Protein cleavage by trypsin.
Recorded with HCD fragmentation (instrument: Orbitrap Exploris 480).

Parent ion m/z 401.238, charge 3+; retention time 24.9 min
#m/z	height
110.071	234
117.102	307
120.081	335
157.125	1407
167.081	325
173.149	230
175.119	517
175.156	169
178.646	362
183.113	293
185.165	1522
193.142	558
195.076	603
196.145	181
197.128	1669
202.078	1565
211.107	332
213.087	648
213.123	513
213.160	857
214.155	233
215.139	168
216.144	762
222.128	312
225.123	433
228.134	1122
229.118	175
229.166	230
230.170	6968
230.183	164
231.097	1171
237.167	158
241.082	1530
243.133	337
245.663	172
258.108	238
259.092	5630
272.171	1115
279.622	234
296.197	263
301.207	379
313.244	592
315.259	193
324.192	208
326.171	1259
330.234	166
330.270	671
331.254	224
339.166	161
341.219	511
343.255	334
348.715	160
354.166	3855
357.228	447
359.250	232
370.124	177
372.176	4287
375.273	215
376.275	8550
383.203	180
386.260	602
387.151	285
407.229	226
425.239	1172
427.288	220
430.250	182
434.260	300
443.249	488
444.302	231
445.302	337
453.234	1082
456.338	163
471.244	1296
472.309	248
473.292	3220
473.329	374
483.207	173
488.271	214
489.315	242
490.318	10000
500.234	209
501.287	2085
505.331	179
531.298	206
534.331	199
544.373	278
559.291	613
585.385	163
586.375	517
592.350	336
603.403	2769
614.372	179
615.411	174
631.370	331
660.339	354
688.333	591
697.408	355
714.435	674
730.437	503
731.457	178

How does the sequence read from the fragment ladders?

Converting the precursor at m/z 401.238 (3+) to neutral mass gives 1200.692 Da.

Stepping through the y ions from the C-terminus, beginning from water plus a proton (19.018):
y1 376.275: +357.257 = K(+229.16)
y2 490.318: +114.043 = N
y3 603.403: +113.085 = L/I
y4 731.457: +128.054 = Q
MH+ minus the last y ion: 470.24 = a gap of unknown composition

b ions: N-terminus first, starting mass one proton (1.007):
b2 259.092: +258.085 = maybe E + E
b3 372.176: +113.084 = L/I
b4 471.244: +99.068 = V

Putting the steps together: [gap 258.085]LVQLNK[+229.1629]. This is not a full sequence. Each L may be isoleucine.

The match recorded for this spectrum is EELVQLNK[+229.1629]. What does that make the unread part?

EE accounts for the 258.085 gap (calc. 258.085).
Peptide mass: 1200.692 Da (calculated).

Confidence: confident, 99%
Assigned peaks: internal LV-CO (185.165), internal LV (213.160), internal EL-CO (215.139), internal EL-H2O (225.123), internal VQ (228.134), tag ion (230.170), a2 (231.097), b2-H2O (241.082), internal EL (243.133), y2(2+) (245.663), b2 (259.092), internal LVQ (341.219), b3-H2O (354.166), y1-NH3 (359.250), b3 (372.176), y1 (376.275), a4 (443.249), b4-H2O (453.234), b4 (471.244), y6(2+) (472.309), y2-NH3 (473.292), y2 (490.318), y3-NH3 (586.375), y3 (603.403), y4-NH3 (714.435), y4 (731.457)